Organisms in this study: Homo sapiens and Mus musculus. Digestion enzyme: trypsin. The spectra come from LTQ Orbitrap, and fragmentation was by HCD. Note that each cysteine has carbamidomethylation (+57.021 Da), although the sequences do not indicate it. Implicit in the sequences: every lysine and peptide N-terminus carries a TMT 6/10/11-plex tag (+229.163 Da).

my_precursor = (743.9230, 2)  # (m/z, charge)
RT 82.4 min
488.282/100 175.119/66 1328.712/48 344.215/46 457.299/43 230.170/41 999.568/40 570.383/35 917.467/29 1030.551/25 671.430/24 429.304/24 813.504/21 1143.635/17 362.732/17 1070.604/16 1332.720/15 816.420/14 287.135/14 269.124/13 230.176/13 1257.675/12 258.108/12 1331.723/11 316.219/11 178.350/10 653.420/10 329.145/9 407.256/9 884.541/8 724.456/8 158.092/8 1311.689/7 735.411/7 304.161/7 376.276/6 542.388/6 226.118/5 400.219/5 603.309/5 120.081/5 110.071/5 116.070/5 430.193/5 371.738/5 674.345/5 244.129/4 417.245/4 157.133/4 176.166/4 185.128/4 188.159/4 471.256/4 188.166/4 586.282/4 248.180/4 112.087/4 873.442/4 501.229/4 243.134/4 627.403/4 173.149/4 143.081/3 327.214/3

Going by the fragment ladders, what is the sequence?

The precursor ion (m/z 743.9230, charge 2+) has a neutral mass of 1485.831 Da.

y-ion series, C-terminus onward, starting at 19.018 (water plus a proton):
y1 175.119: +156.101 = R
y2 304.161: +129.042 = E
y3 417.245: +113.084 = L/I
y4 488.282: +71.037 = A
y5 603.309: +115.027 = D
y6 674.345: +71.036 = A
y8 816.420: +142.075 = a gap consistent with A + A
y9 917.467: +101.047 = T
y10 1030.551: +113.084 = L/I
y11 1143.635: +113.084 = L/I
Between the last y ion and the whole peptide (MH+): 343.20 = N with the terminal +229.16

The b series goes from the N-terminus, and its starting value is a proton (1.007):
b1 344.215: +343.208 = N with the terminal +229.16
b2 457.299: +113.084 = L/I
b3 570.383: +113.084 = L/I
b4 671.430: +101.047 = T
b6 813.504: +142.074 = a gap consistent with A + A
b7 884.541: +71.037 = A
b8 999.568: +115.027 = D
b9 1070.604: +71.036 = A
(MH+ - H2O) less the final b ion: 398.22 = an unresolved gap

Result: NLLT<142.074>ADALER, incomplete where a mass is shown. Any L could be I.

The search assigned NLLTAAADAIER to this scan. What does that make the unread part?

AA weighs 142.074, for the gap of 142.074.
The peptide's calculated mass is 1485.835 Da.

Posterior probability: 99%
Peaks accounted for: 112.087 imm. R-NH3, 143.081 int AA, 157.133 int AI-CO, 158.092 y1-NH3, 175.119 y1, 185.128 int AI, 226.118 int TAA-H2O, 230.170 cleaved tag, 243.134 int IE, 244.129 int TAA, 258.108 int AAD, 287.135 y2-NH3, 304.161 y2, 316.219 a1, 329.145 int AAAD, 344.215 b1, 400.219 y3-NH3, 417.245 y3, 429.304 a2, 457.299 b2, 471.256 y4-NH3, 488.282 y4, 542.388 a3, 570.383 b3, 586.282 y5-NH3, 603.309 y5, 653.420 b4-H2O, 671.430 b4, 674.345 y6, 724.456 b5-H2O, 735.411 parent-NH3²⁺, 813.504 b6, 816.420 y8, 884.541 b7, 917.467 y9, 999.568 b8, 1030.551 y10, 1070.604 b9, 1143.635 y11